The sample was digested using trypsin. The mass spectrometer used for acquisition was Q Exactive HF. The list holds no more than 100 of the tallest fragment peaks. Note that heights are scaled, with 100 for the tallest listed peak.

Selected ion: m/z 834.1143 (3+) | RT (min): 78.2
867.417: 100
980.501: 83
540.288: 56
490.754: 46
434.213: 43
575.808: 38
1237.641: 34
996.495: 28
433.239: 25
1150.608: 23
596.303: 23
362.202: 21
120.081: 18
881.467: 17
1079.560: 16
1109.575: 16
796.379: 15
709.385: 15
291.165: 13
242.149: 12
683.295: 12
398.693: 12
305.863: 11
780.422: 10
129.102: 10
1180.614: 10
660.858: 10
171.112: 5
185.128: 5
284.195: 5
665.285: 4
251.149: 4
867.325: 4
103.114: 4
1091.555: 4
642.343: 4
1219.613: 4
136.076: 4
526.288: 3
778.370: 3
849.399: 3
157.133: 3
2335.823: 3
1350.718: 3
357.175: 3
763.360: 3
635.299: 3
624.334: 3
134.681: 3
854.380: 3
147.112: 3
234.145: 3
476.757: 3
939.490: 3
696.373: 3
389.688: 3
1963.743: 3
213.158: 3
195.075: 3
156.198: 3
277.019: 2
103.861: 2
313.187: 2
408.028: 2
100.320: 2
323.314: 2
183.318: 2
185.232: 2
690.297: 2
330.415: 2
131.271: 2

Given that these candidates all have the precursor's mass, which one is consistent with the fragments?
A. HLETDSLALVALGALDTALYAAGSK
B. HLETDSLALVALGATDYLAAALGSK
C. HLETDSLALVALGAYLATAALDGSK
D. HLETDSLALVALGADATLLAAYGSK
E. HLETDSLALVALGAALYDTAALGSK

It's A: HLETDSLALVALGALDTALYAAGSK. Ion types: b and y; matched: 28 for A, 21 for B, 21 for C, 23 for D and 21 for E.

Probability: 99%
Marked peaks:
mz,ion
129.102,y1-H2O
136.076,Imm-Y
147.112,y1
157.133,internal LA-CO
171.112,internal VA
185.128,internal LA
213.158,internal LV
234.145,y2
242.149,internal ALG
251.149,b2
284.195,internal ALV
291.165,y3
313.187,internal ALGA
357.175,internal GALD
362.202,y4
389.688,b7-H2O++
398.693,b7++
433.239,y5
434.213,b8++
490.754,b9++
540.288,b10++
575.808,b11++
596.303,y6
660.858,b13++
665.285,b6-H2O
683.295,b6
696.373,b14++
709.385,y7
778.370,b7-H2O
780.422,y8
796.379,b7
849.399,b8-H2O
867.417,b8
881.467,y9
980.501,b9
996.495,y10
1079.560,b10
1109.575,y11
1150.608,b11
1180.614,y12
1237.641,y13
1350.718,y14